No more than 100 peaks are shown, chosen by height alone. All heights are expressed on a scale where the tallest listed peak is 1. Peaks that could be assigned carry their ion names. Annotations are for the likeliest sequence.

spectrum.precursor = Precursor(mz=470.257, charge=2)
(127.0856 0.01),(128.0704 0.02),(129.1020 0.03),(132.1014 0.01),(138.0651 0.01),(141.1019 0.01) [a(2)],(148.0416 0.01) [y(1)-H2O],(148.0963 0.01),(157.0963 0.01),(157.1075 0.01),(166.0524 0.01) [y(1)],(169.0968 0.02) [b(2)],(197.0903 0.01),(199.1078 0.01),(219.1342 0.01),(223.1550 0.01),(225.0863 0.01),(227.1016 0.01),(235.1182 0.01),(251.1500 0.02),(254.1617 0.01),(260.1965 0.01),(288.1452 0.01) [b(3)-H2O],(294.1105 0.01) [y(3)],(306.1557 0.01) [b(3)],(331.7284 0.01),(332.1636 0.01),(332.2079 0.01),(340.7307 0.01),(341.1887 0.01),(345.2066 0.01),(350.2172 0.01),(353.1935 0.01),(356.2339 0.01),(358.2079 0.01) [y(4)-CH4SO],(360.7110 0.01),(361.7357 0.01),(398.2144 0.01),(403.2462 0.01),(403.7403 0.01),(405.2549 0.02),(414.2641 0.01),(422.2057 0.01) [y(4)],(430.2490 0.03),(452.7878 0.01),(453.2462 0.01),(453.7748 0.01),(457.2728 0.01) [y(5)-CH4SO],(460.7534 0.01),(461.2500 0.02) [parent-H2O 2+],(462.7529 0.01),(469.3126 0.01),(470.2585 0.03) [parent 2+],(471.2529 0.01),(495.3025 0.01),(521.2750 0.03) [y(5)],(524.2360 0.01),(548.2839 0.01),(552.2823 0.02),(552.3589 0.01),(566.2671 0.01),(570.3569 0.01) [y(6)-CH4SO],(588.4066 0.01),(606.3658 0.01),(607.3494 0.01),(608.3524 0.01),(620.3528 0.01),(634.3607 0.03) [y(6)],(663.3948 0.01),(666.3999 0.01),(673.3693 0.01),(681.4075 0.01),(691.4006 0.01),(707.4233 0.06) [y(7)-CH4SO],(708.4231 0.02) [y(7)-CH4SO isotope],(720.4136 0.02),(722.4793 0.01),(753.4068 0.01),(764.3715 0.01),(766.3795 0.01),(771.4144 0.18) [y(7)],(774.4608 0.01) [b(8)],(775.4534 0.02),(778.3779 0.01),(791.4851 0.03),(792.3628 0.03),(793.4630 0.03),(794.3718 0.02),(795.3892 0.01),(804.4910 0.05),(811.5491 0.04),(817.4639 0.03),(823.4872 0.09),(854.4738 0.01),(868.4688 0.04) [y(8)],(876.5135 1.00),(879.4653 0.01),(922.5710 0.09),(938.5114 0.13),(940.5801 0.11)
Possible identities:
* APHLVKGAM[Oxidation] | 99%
Modified residues: oxidation on M9; Formula: C41H70N12O11S; Calculated monoisotopic mass: 938.5008 Da; Share of listed intensity explained: 19%; Backbone bonds with an ion: 7 of 8; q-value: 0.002; From protein: Ribosomal protein S6 kinase alpha-3 (RPS6KA3, P51812); Measured neutral mass: 938.499 Da

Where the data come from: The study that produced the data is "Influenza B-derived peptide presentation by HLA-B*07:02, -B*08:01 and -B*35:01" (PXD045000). The sample comes from Homo sapiens. Recorded for this sample: strain: C1R.B*07:02; material: B-lymphoblastoid cells; genotype: transfected with HLA-B*07:02; treatment: uninfected; extract: HLA class I peptides immunopurified with W6/32 antibody; fraction: pool 1. Protease: none. Analysis was carried out on Q Exactive.